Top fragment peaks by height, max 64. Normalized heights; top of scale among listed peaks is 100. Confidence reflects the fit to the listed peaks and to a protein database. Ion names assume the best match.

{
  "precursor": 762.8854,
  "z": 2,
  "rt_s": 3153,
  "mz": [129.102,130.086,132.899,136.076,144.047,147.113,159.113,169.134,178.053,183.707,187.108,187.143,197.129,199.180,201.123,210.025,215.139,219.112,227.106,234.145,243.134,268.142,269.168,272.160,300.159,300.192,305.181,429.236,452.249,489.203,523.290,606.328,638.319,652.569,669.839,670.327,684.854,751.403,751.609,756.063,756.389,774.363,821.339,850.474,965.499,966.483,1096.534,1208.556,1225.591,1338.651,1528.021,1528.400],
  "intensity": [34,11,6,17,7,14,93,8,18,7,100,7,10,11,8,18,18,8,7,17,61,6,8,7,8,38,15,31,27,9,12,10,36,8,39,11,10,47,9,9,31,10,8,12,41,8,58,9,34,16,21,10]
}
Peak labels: 129.102 is y1-H2O; 130.086 is y1-NH3; 147.113 is y1; 159.113 is a2; 187.108 is b2; 215.139 is internal LE-CO; 219.112 is internal AF; 234.145 is y2; 243.134 is internal LE; 300.159 is internal LDA; 300.192 is b3; 305.181 is y3; 429.236 is b4; 452.249 is y4; 489.203 is internal LEMD; 523.290 is y5; 638.319 is y6; 669.839 is y12²⁺; 751.403 is y7; 774.363 is b7; 850.474 is y8; 965.499 is y9; 1096.534 is y10; 1208.556 is y11-NH3; 1225.591 is y11; 1338.651 is y12
Sequence: SVLEMDVLDAFASK
Match probability: 99%
PTMs: none
Elemental formula: C67H109N15O23S
Calculated monoisotopic mass: 1523.7541 Da
Precursor mass error: +1.4 ppm
Intensity explained: 74%
Cleavages seen: 12 of 13
Protein: T-complex protein 1 subunit theta (cct8, Q552J0)
Stretches of unproven order: S1-V2

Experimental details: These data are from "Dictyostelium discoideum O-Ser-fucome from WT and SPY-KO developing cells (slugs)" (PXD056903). The sample under study is from Dictyostelium discoideum. Sample details: strain: AX3; genotype: wild type; treatment: immunoprecipitation with anti-O-Ser-fucose antibody; extract: anti-FOS immunoprecipitate. The digest was prepared with trypsin. The measurements used Q Exactive Plus as the mass spectrometer and HCD for fragmentation.